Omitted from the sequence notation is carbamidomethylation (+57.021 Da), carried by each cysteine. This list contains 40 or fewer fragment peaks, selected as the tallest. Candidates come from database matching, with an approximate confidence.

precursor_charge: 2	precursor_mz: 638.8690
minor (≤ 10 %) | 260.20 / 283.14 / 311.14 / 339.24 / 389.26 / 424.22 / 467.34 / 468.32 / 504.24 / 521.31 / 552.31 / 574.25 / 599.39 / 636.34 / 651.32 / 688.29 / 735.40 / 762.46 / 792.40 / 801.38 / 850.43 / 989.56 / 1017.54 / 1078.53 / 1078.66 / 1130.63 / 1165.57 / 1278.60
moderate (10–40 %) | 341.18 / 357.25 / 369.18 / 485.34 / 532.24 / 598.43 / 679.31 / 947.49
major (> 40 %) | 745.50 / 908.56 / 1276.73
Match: [Gln->pyro-Glu]-QSGLYFIKPLK
Assignment confidence: 0.99
Chemical formula: C63H97N13O15; Theoretical neutral mass: 1275.7227 Da; Share of listed intensity explained: 85%; Backbone bonds with an ion: 8 of 10; Taxon: Homo sapiens; Observed mass: 1275.723 Da
Identified fragments:
m/z 260.20: y2
m/z 283.14: internal YF-CO
m/z 311.14: internal YF
m/z 339.24: y3-H2O
m/z 341.18: a4
m/z 357.25: y3
m/z 369.18: b4
m/z 424.22: internal LYF
m/z 467.34: y4-H2O
m/z 468.32: y4-NH3
m/z 485.34: y4
m/z 504.24: a5
m/z 532.24: b5
m/z 598.43: y5
m/z 651.32: a6
m/z 679.31: b6
m/z 745.50: y6
m/z 792.40: b7
m/z 908.56: y7
m/z 1017.54: b9
m/z 1078.66: y9
m/z 1130.63: b10
m/z 1276.73: parent

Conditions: Sample: Homo sapiens. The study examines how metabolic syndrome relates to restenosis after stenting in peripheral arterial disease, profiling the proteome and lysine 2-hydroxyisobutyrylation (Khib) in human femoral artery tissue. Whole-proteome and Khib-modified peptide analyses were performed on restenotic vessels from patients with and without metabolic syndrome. Protease used: trypsin. Measurements were performed with timsTOF Pro as the instrument. Processing: isotope clusters collapsed and converted to charge 1; other peaks left as measured.